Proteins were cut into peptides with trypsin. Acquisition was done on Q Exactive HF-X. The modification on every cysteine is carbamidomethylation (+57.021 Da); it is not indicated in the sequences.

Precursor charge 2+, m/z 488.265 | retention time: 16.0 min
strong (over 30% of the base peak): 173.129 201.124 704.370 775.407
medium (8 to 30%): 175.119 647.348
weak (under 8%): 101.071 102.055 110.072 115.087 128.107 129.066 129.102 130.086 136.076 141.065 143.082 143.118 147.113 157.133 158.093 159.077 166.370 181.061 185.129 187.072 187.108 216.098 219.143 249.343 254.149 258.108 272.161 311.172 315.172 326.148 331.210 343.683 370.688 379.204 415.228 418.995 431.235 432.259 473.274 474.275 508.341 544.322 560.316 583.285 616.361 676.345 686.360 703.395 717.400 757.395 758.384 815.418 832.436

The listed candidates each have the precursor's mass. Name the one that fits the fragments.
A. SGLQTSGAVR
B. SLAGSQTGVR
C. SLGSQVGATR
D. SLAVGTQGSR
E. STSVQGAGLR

Selected: B, SLAGSQTGVR. Looking at matched b and y ions, we get 1 for A, 9 for B, 3 for C, 5 for D and 2 for E.

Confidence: 99%
Labelled peaks:
- y1, 175.119
- y3, 331.210
- y4, 432.259
- y5, 560.316
- y6, 647.348
- y7, 704.370
- y8, 775.407
- b2, 201.124
- b3, 272.161
- y1-NH3, 158.093
- y4-NH3, 415.228
- y6-H2O++, 315.172
- y7-H2O, 686.360
- y7-H2O++, 343.683
- y8-H2O, 757.395
- y8-NH3, 758.384
- y8-H2O++, 379.204
- b3-H2O, 254.149
- b4-H2O, 311.172
- a2, 173.129
- int. AG, 129.066
- int. TG-H2O, 141.065
- int. LA-CO, 157.133
- int. TG, 159.077
- int. LA, 185.129
- int. SQ, 216.098
- imm(Q), 101.071